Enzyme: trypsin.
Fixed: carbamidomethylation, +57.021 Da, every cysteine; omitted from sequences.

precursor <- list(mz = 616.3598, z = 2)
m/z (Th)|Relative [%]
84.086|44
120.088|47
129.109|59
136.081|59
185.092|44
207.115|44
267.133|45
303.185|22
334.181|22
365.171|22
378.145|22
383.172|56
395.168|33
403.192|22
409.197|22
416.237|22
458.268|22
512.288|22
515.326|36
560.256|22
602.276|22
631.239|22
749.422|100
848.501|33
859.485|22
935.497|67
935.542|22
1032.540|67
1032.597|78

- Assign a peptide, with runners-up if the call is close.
  1. KAPSVSFVLGAR (0.99)

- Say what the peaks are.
  303.185: y3, 515.326: y5, 749.422: y7, 848.501: y8, 935.542: y9, 1032.597: y10, 416.237: y8-NH3^2, 334.181: int. VSF

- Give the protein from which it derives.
  tRNA-2-methylthio-N(6)-dimethylallyladenosine synthase (miaB, P56131, Helicobacter pylori), residues 90 to 101.